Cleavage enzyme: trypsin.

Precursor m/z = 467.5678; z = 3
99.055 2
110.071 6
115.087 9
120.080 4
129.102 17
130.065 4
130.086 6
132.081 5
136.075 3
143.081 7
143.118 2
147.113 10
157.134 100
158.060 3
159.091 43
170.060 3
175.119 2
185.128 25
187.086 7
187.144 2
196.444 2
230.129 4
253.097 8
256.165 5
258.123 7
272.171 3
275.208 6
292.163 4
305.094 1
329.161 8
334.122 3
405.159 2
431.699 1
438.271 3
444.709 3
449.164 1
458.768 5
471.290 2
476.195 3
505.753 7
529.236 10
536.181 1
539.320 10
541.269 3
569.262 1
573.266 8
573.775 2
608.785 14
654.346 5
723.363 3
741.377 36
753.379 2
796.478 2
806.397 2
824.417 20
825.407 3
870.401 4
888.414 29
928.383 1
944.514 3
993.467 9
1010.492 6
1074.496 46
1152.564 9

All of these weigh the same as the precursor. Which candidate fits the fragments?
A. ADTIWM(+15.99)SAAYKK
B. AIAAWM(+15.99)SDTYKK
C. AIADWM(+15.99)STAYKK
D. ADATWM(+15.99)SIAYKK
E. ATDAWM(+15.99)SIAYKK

The answer is B. Matched b and y ions per candidate: 3 for A, 13 for B, 7 for C, 3 for D and 3 for E.

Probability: 0.99
Peak labels:
115.087	int. AA-CO
129.102	y1-H2O+
130.086	y1-NH3+
136.075	immonium Y
143.081	int. AA
147.113	y1+
157.134	a2+
159.091	immonium W
185.128	b2+
230.129	int. AW-CO
256.165	b3+
258.123	int. AW
275.208	y2+
329.161	int. AAW
334.122	int. WM(+15.99)
405.159	int. AWM(+15.99)
438.271	y3+
444.709	y7++
476.195	int. AAWM(+15.99)
529.236	y8-NH3++
536.181	int. WM(+15.99)SD
539.320	y4+
541.269	y9-CH4SO++
573.266	y9++
608.785	y10++
654.346	y5+
723.363	y6-H2O+
741.377	y6+
824.417	y7-CH4SO+
870.401	y7-H2O+
888.414	y7+
1010.492	y8-CH4SO+
1074.496	y8+
1152.564	y10-CH4SO+